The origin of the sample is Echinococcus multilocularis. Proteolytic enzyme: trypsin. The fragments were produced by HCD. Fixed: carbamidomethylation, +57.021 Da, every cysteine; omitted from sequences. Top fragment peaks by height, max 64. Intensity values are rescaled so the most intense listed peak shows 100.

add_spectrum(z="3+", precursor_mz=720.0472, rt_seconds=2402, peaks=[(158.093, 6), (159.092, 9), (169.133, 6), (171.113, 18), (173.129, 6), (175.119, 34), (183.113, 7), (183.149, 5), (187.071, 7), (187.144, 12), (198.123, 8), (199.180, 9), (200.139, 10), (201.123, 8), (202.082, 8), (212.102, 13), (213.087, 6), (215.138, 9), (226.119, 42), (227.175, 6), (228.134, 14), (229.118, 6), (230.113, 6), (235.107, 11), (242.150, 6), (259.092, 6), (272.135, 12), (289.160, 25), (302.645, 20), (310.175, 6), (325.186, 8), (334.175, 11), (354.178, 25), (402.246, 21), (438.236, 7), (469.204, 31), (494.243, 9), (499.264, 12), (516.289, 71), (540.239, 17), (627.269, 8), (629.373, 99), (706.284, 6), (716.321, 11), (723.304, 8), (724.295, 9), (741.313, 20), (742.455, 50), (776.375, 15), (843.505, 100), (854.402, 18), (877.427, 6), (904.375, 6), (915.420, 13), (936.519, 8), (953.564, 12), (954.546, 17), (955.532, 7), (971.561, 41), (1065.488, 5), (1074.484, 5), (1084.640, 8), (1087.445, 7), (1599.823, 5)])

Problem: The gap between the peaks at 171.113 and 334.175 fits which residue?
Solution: The gap comes to 163.062. The residue that fits is tyrosine (Y), residue mass 163.063.

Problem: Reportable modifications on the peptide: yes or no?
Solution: Negative.

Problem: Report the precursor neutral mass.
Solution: With 1.00728 as the proton mass, (m/z − 1.00728) × 3 = 2157.120 Da.

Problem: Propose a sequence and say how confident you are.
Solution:
1. GLYPQQDASNLQTLININR (confidence 99%)

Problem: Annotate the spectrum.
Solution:
| m/z | ion |
|---|---|
| 158.093 | y1-NH3 |
| 171.113 | b2 |
| 175.119 | y1 |
| 187.071 | int(DA) |
| 187.144 | int(TL-CO) |
| 198.123 | int(PQ-CO) |
| 199.180 | int(LI-CO) |
| 200.139 | int(NL-CO) |
| 202.082 | int(SN) |
| 212.102 | int(QT-H2O) |
| 215.138 | int(TL) |
| 226.119 | int(PQ) |
| 227.175 | int(LI) |
| 228.134 | int(NL) |
| 230.113 | int(QT) |
| 242.150 | int(LQ) |
| 272.135 | y2-NH3 |
| 289.160 | y2 |
| 334.175 | b3 |
| 354.178 | int(PQQ) |
| 402.246 | y3 |
| 469.204 | int(PQQD) |
| 499.264 | y4-NH3 |
| 516.289 | y4 |
| 540.239 | int(PQQDA) |
| 627.269 | int(PQQDAS) |
| 629.373 | y5 |
| 742.455 | y6 |
| 843.505 | y7 |
| 954.546 | y8-NH3 |
| 971.561 | y8 |
| 1074.484 | b10 |
| 1084.640 | y9 |

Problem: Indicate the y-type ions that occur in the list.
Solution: y1, y2, y3, y4, y5, y6, y7, y8 and y9.

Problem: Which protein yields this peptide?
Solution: Expressed conserved protein (EmuJ_000573000, A0A068Y567), residues 56 to 74.

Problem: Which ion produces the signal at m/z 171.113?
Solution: The ion b2 accounts for m/z 171.113: the first 2 residues (GL), charge 1+.

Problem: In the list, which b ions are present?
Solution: b2, b3 and b10.